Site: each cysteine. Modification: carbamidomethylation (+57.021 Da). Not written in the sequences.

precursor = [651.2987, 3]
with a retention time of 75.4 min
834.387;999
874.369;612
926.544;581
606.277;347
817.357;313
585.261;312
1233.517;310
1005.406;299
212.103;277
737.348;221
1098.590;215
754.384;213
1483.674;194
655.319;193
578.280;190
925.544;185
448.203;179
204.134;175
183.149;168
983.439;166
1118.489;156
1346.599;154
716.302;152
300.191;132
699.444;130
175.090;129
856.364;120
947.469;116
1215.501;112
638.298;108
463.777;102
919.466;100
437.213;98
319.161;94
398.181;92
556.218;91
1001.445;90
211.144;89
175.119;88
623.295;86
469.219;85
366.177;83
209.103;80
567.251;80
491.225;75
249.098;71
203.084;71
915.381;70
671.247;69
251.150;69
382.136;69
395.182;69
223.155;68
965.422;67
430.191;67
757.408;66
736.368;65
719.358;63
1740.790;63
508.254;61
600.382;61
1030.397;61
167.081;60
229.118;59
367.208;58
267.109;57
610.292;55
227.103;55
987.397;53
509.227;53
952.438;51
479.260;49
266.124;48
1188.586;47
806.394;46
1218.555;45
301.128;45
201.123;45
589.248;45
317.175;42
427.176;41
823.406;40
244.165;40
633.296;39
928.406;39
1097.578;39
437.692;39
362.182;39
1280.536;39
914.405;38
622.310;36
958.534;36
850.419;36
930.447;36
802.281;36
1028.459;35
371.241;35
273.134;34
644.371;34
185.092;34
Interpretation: PNWAHIDLMGTMHEDGK, very strong, 99%
Modifications: none; Chemical formula: C84H126N24O26S2; Mass error: +1.3 ppm; Explained intensity: 59%; Cleavages seen: 14 of 16; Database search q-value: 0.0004; Order not fixed by the main ion series: P1-N2, G16-K17
Ions assigned: 201.123 = ID-CO internal, 204.134 = y2, 209.103 = AH internal, 212.103 = b2, 223.155 = HI-CO internal, 229.118 = ID internal, 249.098 = HE-H2O internal, 251.150 = HI internal, 267.109 = HE internal, 273.134 = NW-CO internal, 301.128 = NW internal, 319.161 = y3, 366.177 = HID internal, 382.136 = HED internal, 395.182 = WAH internal, 398.181 = b3, 427.176 = GTMH internal, 430.191 = y4-H2O, 437.213 = AHID internal, 437.692 = y8++, 448.203 = y4, 469.219 = b4, 479.260 = HIDL internal, 509.227 = NWAH internal, 567.251 = y5-H2O, 578.280 = a5, 585.261 = y5, 589.248 = b5-NH3, 606.277 = b5, 716.302 = y6, 719.358 = b6, 806.394 = a7, 817.357 = y7, 834.387 = b7, 856.364 = y8-H2O, 874.369 = y8, 930.447 = b8-NH3, 947.469 = b8, 987.397 = y9-H2O, 1005.406 = y9, 1118.489 = y10, 1215.501 = y11-H2O, 1218.555 = b11-H2O, 1233.517 = y11, 1346.599 = y12, 1483.674 = y13, 1740.790 = y15

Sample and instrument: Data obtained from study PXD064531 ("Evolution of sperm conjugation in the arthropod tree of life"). Recorded for this sample: organism: Cuerna striata; material: spermatostyles (pooled from several males); extract: SDS-PAGE gel slice, in-gel tryptic digest; fraction: gel slice 3. The digestion used trypsin. Data were collected on Orbitrap Fusion Lumos.